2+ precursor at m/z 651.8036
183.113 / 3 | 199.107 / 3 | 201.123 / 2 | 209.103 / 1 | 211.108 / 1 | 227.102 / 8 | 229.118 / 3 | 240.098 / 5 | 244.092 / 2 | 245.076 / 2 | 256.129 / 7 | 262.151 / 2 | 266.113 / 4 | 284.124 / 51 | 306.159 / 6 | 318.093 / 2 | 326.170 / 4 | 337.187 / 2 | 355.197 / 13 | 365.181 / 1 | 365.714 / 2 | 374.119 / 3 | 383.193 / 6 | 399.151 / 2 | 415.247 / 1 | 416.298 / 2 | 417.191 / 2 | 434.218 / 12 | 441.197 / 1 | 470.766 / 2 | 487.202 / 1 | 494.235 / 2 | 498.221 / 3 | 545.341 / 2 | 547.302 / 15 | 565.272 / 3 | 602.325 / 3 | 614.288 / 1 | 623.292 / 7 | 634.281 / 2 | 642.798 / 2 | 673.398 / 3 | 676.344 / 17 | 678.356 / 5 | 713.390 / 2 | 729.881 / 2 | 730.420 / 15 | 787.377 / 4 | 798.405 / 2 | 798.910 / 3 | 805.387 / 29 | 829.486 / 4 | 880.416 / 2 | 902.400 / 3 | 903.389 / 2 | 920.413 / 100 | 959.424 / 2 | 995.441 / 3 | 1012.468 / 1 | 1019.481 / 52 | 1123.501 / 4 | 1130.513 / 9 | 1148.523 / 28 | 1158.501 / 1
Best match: GPEVDEEIQMR
Assignment confidence: 99%
Modified residues: none | Monoisotopic mass: 1301.5922 Da | Precursor mass error: +0.4 ppm | Matched intensity: 82% | Bond coverage: 9 of 10 | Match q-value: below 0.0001 | Protein: Autophagy-related protein 6 (CTHT_0054680, G0SBT1) | Organism: Chaetomium thermophilum | Observed mass: 1301.593 Da
Marked peaks: int PE-CO at 199.107, int EV-CO at 201.123, int EV-H2O at 211.108, int PE at 227.102, int EV at 229.118, int DE at 245.076, a3+ at 256.129, b3-H2O+ at 266.113, b3+ at 284.124, y2+ at 306.159, int PEV at 326.170, a4+ at 355.197, b4-H2O+ at 365.181, int DEE at 374.119, b4+ at 383.193, y3-NH3+ at 417.191, y3+ at 434.218, int PEVD at 441.197, int DEEI at 487.202, b5+ at 498.221, y4+ at 547.302, y10-H2O++ at 614.288, y10++ at 623.292, parent-H2O++ at 642.798, y5+ at 676.344, y6-H2O+ at 787.377, y6+ at 805.387, y7-H2O+ at 902.400, y7-NH3+ at 903.389, y7+ at 920.413, y8+ at 1019.481, y9-H2O+ at 1130.513, y9+ at 1148.523

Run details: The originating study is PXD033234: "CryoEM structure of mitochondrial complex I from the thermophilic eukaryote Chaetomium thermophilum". Sample species: Thermochaetoides thermophila. Experimental condition: material: purified mitochondrial complex I. Proteolysis was carried out with trypsin. How were the spectra acquired? On Orbitrap Fusion Lumos, using HCD.